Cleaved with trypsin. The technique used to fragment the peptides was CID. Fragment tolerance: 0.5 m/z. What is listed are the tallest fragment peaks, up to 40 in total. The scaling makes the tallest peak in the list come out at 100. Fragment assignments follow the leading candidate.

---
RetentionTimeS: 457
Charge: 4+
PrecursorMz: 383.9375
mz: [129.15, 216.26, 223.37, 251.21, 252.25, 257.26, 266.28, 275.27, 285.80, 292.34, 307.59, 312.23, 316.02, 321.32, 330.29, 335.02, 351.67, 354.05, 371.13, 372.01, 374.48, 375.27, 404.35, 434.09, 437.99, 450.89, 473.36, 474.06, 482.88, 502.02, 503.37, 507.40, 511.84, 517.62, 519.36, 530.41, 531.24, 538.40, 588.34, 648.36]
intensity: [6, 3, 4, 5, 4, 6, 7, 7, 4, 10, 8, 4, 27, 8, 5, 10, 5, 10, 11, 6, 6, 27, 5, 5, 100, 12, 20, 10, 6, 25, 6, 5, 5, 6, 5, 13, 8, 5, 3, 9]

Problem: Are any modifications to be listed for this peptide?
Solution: The answer is no.

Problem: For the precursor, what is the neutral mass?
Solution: Taking the proton mass 1.00728 off the m/z and then multiplying by 4 gives 1531.721 Da.

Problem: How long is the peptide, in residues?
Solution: Peptide length = 14 residues.

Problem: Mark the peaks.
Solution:
- y7++, 437.99
- y7+++, 292.34
- y8++ +A, 473.36
- y9+++ +G, 335.02
- y10++ +G, 530.41
- y10+++, 354.05
- b2+ +SK, 216.26
- b4+ +EE, 474.06
- b6+ +GG, 588.34
- b7++ +A, 330.29
- y8+++ or y5++, 316.02
- y9++ or b10++, 502.02

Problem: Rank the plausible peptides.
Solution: SKEEGGADEVAERR, 99%

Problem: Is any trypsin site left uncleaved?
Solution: 2 skipped, after K2 and R13.